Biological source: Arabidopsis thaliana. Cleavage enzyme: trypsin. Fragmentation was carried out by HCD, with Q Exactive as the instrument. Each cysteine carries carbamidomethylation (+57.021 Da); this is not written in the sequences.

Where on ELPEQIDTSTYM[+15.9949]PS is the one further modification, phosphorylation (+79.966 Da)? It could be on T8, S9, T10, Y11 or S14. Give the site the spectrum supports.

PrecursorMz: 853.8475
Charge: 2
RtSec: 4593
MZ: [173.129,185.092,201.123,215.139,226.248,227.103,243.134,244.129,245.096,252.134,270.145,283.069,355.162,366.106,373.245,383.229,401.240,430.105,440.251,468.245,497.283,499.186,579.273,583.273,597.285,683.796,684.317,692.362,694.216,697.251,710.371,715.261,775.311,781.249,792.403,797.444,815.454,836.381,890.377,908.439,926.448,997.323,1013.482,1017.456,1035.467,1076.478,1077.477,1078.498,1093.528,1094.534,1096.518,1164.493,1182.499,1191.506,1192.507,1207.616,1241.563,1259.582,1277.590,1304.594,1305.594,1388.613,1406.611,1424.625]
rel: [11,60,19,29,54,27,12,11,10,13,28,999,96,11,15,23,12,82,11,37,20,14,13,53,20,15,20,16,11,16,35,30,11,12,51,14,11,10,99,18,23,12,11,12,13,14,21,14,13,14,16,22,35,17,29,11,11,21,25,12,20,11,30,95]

Take y2 at 283.069, y3 at 430.105 and b12 at 1424.625: this evidence fits S14 and not Y11. y2 at 283.069, y3 at 430.105 and b12 at 1424.625 can be matched with the modification on S14, but not with it on T10. The fragment evidence, y2 at 283.069, y3 at 430.105 and b12 at 1424.625, agrees with S14 but not with S9. Site: S14. Peptide: ELPEQIDTSTYM[+15.9949]PS[+79.9663].

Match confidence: 99%
Interpreted peaks: 185.092: y2-H3PO4, 215.139: a2, 227.103: int. PE, 243.134: b2, 245.096: int. M[+15.9949]P, 283.069: y2, 355.162: int. PEQ, 366.106: y3-CH4SO, 430.105: y3, 468.245: int. LPEQ, 499.186: int. STYM[+15.9949], 579.273: b5-H2O, 583.273: int. PEQID, 597.285: b5, 684.317: int. PEQIDT, 692.362: b6-H2O, 694.216: y5, 710.371: b6, 781.249: y6, 908.439: b8-H2O, 926.448: b8, 997.323: y8, 1013.482: b9, 1096.518: b10-H2O, 1259.582: b11-H2O, 1277.590: b11, 1406.611: b12-H2O, 1424.625: b12